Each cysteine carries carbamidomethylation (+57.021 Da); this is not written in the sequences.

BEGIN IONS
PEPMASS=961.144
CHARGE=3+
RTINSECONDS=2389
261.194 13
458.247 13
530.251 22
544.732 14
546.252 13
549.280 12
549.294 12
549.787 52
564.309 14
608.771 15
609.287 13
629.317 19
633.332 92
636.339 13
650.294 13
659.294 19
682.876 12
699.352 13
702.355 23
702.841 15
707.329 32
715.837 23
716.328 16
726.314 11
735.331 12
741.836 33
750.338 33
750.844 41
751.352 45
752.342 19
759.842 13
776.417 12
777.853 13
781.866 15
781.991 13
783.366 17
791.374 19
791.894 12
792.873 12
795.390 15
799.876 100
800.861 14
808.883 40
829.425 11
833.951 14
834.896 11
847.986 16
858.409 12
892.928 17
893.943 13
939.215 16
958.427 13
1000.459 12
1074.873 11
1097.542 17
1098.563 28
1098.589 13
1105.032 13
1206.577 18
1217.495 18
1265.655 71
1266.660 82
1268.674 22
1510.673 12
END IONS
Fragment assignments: {"702.355": "y6", "549.294": "y10^2", "1265.655": "y12", "633.332": "y12^2", "682.876": "y13^2", "530.251": "b5", "608.771": "b13^2", "659.294": "b14^2", "715.837": "b15^2", "808.883": "b17^2", "892.928": "b19^2", "609.287": "b6-18", "650.294": "b14-18^2", "707.329": "b15-17^2", "750.338": "b16-18^2", "750.844": "b16-17^2", "799.876": "b17-18^2", "564.309": "internal-PAPAVQ", "751.352": "b16-17^2 13C", "1266.660": "y12 13C"}
Putative peptide: QKGDTPASSTAGDTLSVPAPAVQPEESLK (confidence 90%)
PTMs: none | Chemical formula: C122H201N33O47 | Intensity explained: 51% | Bond coverage: 8 of 28 | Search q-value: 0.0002 | Order taken from the database: Q1-T5, P6-D13, P18-A19, P20-Q23, P24-K29

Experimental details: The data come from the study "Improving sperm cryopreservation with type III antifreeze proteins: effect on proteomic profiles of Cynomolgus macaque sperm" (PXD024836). Sample conditions: organism: Macaca fascicularis; material: sperm. Protein cleavage by trypsin. The measurements were made on timsTOF Pro.